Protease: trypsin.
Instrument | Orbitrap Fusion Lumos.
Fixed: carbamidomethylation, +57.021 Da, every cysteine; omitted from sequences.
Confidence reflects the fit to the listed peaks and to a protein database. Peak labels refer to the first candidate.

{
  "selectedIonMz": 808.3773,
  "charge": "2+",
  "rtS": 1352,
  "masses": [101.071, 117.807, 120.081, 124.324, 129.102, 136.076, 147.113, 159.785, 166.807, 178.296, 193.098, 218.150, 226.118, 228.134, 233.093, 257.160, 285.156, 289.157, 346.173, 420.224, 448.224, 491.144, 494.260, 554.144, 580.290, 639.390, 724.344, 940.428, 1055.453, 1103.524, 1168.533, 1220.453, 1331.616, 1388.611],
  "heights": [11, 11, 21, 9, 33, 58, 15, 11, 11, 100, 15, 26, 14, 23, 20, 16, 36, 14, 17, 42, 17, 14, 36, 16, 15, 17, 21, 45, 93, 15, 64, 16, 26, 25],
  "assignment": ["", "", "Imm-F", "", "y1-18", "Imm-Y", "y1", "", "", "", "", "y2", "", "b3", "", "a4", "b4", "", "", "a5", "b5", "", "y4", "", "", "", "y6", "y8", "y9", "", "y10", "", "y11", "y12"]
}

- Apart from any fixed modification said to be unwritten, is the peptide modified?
  No modification to report.

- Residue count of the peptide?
  15 residues in total.

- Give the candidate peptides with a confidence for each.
  GGLGYLDDTTEFEAK
How sure: firm

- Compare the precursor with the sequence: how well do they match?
  The error is -0.8 ppm, given a calculated m/z of 808.3779.

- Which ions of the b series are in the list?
  b3, b4 and b5.